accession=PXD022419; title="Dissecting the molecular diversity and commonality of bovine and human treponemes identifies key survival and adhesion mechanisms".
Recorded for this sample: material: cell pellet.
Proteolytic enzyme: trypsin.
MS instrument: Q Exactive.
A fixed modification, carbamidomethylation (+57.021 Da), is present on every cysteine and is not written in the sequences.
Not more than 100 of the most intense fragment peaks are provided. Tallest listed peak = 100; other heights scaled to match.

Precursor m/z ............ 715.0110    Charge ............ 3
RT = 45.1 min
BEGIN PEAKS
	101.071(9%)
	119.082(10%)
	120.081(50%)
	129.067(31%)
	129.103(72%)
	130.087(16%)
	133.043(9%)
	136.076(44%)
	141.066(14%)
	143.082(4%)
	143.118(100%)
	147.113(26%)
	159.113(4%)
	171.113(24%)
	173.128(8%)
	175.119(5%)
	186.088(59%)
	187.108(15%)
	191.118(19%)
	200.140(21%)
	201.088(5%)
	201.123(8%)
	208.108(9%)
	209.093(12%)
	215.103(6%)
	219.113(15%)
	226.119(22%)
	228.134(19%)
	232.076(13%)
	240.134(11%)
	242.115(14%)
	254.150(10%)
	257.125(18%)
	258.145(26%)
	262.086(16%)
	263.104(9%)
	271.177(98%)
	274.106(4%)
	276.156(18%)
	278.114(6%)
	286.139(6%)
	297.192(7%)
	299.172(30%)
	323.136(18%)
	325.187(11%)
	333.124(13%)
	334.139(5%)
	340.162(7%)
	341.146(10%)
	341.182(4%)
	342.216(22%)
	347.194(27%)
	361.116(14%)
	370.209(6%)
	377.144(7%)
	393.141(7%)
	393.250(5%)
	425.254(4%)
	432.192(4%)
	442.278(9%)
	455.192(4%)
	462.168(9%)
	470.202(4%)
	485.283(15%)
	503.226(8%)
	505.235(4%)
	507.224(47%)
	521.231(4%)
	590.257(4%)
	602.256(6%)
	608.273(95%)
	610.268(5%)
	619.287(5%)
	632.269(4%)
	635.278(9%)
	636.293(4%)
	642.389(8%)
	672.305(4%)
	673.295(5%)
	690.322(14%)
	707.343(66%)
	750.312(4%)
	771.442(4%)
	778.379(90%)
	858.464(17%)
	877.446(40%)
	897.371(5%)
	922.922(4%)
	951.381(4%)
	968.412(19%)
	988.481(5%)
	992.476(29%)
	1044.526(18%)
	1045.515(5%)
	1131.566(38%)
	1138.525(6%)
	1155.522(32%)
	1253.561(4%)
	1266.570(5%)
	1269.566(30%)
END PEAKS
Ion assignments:
y1	147.113
y2	276.156
y3	347.194
y4	507.224
y5	608.273
y6	707.343
y7	778.379
y8	877.446
y9	992.476
y10	1155.522
y11	1269.566
y16(2+)	922.922
b2	129.067
b3	186.088
b4	299.172
b5	370.209
b10	988.481
b12	1266.570
y1-18	129.103
y1-17	130.087
y2-18	258.145
y5-18	590.257
y6-17	690.322
y10-17	1138.525
a2	101.071
a4	271.177
a5	342.216
internal-GI-28	143.118
internal-GI	171.113
internal-VT-28	173.128
internal-DV-28	187.108
internal-AF-28	191.118
internal-AE	201.088
internal-VT	201.123
internal-DV	215.103
internal-AF	219.113
internal-GGI	228.134
internal-CA	232.076
internal-TC	262.086
internal-FD	263.104
internal-NY	278.114
internal-DVA	286.139
internal-TCA	333.124
internal-AFD	334.139
internal-CAE	361.116
internal-FDN	377.144
internal-NYD	393.141
internal-AVTC	432.192
internal-TCAE	462.168
imm F	120.081
imm C(cam)	133.043
imm Y	136.076
Proposed peptides:
1. AGGIAFDNKNYDVAVTCAEK [0.99]
PTMs: only the fixed ones | Calculated monoisotopic mass: 2142.0052 Da | Precursor mass error: +2.8 ppm | Bond coverage: 15 of 19 | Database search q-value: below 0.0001 | Precursor neutral mass: 2142.011 Da